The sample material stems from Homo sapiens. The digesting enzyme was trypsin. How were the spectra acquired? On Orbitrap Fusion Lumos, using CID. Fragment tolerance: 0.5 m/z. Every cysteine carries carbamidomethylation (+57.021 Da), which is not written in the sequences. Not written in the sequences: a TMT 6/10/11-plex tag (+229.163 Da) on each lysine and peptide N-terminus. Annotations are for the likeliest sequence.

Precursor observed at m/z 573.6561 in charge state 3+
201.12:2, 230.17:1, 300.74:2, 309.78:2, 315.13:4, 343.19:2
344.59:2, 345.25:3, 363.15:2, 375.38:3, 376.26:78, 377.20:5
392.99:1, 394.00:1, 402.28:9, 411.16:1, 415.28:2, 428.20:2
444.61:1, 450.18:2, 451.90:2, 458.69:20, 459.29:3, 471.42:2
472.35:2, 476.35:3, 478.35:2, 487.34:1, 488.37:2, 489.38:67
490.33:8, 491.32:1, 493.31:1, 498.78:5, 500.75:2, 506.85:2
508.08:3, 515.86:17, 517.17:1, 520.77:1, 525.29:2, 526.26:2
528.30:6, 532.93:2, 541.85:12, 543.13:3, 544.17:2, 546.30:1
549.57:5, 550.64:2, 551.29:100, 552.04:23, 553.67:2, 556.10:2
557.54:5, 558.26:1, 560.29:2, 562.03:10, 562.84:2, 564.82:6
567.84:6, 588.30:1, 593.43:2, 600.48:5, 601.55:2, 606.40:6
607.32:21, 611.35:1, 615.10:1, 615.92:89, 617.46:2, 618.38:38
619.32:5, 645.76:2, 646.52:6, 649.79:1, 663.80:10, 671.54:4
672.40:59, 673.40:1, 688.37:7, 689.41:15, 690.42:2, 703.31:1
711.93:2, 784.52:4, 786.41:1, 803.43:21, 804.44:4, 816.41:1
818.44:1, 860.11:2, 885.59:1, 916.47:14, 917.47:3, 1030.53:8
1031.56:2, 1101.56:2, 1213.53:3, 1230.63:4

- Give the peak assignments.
  - y1 +K, 376.26
- y2 +L, 489.38
- y3 +E, 618.38
- y4 +A, 689.41
- b2 +GQ, 415.28
- b3 +L, 528.30
- b4 +C, 688.37
- b7 +DLN, 1030.53
- b7++, 515.86
- b8++ +A, 551.29
- b9 +E, 1230.63
- b9++, 615.92
- b10++ +L, 672.40
- y2-H2O, 471.42
- b7-H2O++, 506.85
- b9-NH3, 1213.53
- y5++ or b5++, 402.28
- b6++ or y6++, 458.69
- b10-H2O++ or b10-NH3++, 663.80
- y5 or b5, 803.43
- b6 or y6, 916.47
- y1 13C, 377.20
- y2 13C, 490.33
- y3 13C, 619.32
- y4 13C, 690.42

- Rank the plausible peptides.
  GQLCDLNAELK
How sure: 99%

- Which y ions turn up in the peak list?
  y1, y2, y3 and y4.

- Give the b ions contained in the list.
  b2, b3, b4, b7, b8, b9 and b10.

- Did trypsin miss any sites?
  Zero.

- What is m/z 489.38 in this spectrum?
  The ion y2 gives the peak at m/z 489.38; it corresponds to the last 2 residues (LK), charge 1+.